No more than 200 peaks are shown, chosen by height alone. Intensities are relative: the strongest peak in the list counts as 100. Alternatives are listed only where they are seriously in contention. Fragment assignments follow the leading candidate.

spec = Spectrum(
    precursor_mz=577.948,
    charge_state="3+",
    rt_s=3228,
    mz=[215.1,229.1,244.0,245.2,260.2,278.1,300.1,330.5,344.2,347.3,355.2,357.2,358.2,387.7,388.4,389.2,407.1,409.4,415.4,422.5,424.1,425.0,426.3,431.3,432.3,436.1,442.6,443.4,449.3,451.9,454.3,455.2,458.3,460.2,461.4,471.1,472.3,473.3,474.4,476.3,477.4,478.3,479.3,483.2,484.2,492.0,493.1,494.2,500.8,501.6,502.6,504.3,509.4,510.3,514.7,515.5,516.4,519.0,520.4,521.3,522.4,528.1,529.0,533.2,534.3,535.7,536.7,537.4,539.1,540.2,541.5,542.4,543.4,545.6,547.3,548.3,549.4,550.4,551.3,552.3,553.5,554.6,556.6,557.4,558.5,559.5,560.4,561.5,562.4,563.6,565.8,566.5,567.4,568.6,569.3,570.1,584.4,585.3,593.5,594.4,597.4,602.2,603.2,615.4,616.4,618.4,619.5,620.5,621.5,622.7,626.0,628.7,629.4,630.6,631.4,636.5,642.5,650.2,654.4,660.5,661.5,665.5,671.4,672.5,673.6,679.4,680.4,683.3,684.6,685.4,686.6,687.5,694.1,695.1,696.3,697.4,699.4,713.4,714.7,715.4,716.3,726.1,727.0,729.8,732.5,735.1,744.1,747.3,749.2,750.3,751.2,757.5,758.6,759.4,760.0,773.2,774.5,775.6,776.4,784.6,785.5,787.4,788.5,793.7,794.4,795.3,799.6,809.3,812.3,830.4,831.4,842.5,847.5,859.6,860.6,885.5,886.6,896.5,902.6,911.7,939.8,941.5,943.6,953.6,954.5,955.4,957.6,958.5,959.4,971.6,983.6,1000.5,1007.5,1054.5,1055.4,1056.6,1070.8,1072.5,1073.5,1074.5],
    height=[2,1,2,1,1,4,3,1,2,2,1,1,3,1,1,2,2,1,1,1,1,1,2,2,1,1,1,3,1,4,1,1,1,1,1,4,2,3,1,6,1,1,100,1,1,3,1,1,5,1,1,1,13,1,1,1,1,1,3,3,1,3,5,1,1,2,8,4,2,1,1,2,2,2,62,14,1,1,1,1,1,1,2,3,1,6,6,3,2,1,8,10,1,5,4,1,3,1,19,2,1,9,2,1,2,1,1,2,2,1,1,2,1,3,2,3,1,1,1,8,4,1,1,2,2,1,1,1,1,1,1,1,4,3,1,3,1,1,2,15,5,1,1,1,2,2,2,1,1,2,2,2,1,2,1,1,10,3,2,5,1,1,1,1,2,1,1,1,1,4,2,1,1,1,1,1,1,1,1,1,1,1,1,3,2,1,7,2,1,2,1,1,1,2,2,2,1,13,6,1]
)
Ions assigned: 476.3 [y4], 547.3 [y5 +A], 660.5 [y6 +I], 774.5 [y7 +N], 451.9 [y8^2 +Q], 509.4 [y9^2 +D], 344.2 [b3 +VDE], 473.3 [b4 +E], 602.2 [b5 +E], 715.4 [b6 +L], 830.4 [b7 +D], 479.3 [b8^2 +Q], 1072.5 [b9 +N], 536.7 [b9^2], 593.5 [b10^2 +I], 474.4 [b4 iso1], 477.4 [y4 iso1], 548.3 [y5 iso1], 603.2 [b5 iso1], 661.5 [y6 iso1], 716.3 [b6 iso1], 775.6 [y7 iso1], 831.4 [b7 iso1], 1073.5 [b9 iso1]
Candidate: VDEEELDQNIAETVK (confidence 99%)
Matched intensity: 52% | Source protein: Transcriptional attenuator, LytR family (SAMN02745229_04043, A0A1M6G871) | Residues: 174-188 | Residues whose order the peaks leave open: V1-E3, E12-K15

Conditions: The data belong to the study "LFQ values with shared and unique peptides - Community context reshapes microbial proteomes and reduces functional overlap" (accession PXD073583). Synthetic consortia of gut-derived bacteria were grown as single cultures, pairwise cultures and four-member communities in YCFA medium with wheat straw fiber or fructose as the carbon source. Proteomes of cell pellets and supernatants were profiled to test how community partners, versus carbon source, shape each species' protein abundance and functional overlap. Experimental condition: medium: YCFA medium. The protease used was trypsin. Fragment ions were generated by CID. MS2 resolution: low (0.5 m/z tolerance).